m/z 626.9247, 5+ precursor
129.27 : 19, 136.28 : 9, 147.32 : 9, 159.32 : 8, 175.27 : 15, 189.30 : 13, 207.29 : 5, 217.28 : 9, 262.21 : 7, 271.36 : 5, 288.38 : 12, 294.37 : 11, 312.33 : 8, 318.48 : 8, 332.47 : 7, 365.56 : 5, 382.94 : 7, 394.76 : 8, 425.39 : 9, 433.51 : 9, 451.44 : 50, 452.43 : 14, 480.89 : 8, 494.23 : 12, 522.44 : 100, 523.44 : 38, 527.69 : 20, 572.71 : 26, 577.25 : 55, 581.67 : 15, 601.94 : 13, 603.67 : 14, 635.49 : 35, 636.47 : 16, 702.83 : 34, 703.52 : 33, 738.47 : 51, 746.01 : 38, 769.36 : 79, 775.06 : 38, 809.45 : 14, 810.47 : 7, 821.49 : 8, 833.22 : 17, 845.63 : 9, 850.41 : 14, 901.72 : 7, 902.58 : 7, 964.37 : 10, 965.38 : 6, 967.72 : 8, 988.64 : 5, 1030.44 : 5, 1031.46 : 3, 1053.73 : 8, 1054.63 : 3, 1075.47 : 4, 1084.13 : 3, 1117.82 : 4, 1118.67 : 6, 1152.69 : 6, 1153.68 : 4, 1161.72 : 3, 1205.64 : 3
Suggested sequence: NSKPVHTTILNPHIHLMGDESACIAYIR
Certainty: high, 99%
Mods: none | Monoisotopic mass: 3129.5852 Da | Mass error: +0.6 ppm | Intensity explained: 57% | Cleavages seen: 16 of 27 | Taxon: Mus musculus | Precursor neutral mass: 3129.587 Da | Order not shown by the fragments: N1-H6, I9-N11, P12-H15, G18-D19
Assignments: 175.27 is y1, 288.38 is y2, 451.44 is y3, 522.44 is y4, 635.49 is y5, 318.48 is y5^2, 738.47 is y6, 809.45 is y7, 332.47 is b6^2, 382.94 is b7^2, 433.51 is b8^2, 1205.64 is b11, 603.67 is b11^2, 845.63 is b15^2, 601.94 is b16^3, 967.72 is b17^2, 1053.73 is b19^2, 702.83 is b19^3, 746.01 is b20^3, 1161.72 is b21^2, 775.06 is b21^3, 833.22 is b23^3, 271.36 is y2-NH3, 312.33 is b3-H2O, 1152.69 is b21-H2O^2, 136.28 is immonium Y, 452.43 is y3+i, 523.44 is y4+i, 636.47 is y5+i, 810.47 is y7+i

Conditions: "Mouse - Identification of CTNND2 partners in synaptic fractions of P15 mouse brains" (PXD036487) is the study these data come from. The sample material stems from Mus musculus. Conditions of this sample: strain: Swiss; material: brain synaptic membrane fraction; time: postnatal day 15. Digestion: trypsin. The measurements used Orbitrap Fusion as the mass spectrometer and HCD for fragmentation. Fragment masses are of low resolution, good to about 0.5 m/z.